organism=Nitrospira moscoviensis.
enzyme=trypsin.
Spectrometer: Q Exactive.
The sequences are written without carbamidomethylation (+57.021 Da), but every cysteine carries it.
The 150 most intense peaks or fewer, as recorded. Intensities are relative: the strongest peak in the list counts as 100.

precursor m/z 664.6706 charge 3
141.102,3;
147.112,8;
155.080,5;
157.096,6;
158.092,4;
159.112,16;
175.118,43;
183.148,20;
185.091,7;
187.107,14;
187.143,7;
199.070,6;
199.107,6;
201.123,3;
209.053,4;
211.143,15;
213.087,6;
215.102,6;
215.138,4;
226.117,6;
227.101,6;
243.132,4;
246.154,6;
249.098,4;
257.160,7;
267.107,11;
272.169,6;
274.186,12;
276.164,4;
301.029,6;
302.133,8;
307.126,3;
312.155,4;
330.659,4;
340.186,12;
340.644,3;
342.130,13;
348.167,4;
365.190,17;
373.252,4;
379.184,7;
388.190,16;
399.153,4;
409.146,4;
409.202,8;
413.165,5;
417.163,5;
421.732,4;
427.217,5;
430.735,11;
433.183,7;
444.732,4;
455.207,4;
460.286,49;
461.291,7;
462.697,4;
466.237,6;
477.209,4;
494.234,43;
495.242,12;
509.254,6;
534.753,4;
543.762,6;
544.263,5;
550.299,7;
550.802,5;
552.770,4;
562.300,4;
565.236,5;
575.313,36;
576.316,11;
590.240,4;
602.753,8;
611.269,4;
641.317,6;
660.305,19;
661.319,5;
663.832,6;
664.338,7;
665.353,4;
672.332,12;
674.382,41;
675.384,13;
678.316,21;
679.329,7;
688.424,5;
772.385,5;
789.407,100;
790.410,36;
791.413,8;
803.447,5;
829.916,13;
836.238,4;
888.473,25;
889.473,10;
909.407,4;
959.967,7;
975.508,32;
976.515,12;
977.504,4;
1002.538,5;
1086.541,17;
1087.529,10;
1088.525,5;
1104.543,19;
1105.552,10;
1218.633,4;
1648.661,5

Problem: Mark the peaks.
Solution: 789.407 [y(7)], 460.286 [y(4)], 175.118 [y(1)], 494.234 [b(4)], 674.382 [y(6)], 790.410 [y(7) 13C], 575.313 [y(5)], 975.508 [y(9)], 678.316 [b(6)], 183.148 [internal-PL-CO], 1104.543 [b(10)], 660.305 [b(6)-H2O], 365.190 [b(3)], 1086.541 [y(10)-H2O], 159.112 [internal-SV-CO], 388.190 [b(7)(2+)], 211.143 [internal-PL], 187.107 [internal-SV], 675.384 [y(6) 13C], 495.242 [b(4) 13C], 274.186 [y(2)], 340.186 [internal-PLE], 976.515 [y(9) 13C], 267.107 [internal-HE], 576.316 [y(5) 13C], 1105.552 [b(10) 13C], 1087.529 [y(10)-NH3], 302.133 [internal-SVD], 791.413 [y(7) 13C2], 257.160 [y(2)-NH3], 379.184 [b(7)-H2O(2+)], 185.091 [internal-PS], 461.291 [y(4) 13C], 466.237 [a(4)], 509.254 [b(9)(2+)], 543.762 [b(10)-H2O(2+)], 227.101 [internal-EP], 199.107 [internal-EP-CO], 215.102 [internal-VD], 641.317 [internal-PLESVD], 157.096 [internal-PS-CO], 427.217 [internal-SPLE], 544.263 [b(10)-H2O(2+) 13C], 1088.525 [y(10)-NH3 13C], 772.385 [y(7)-NH3], 417.163 [internal-DVDS], 552.770 [b(10)(2+)], 158.092 [y(1)-NH3], 243.132 [internal-LE], 444.732 [b(8)(2+)], 249.098 [internal-HE-H2O], 330.659 [b(6)-H2O(2+)], 373.252 [y(3)], 215.138 [internal-LE-CO], 348.167 [b(3)-NH3], 477.209 [b(4)-NH3]

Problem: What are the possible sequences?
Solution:
1) INHEPSPLESVDVDSVVR: confident

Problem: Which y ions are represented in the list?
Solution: y1, y2, y3, y4, y5, y6, y7 and y9.

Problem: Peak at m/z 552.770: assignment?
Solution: m/z 552.770 is b(10)(2+): the first 10 residues (INHEPSPLES), charge 2+.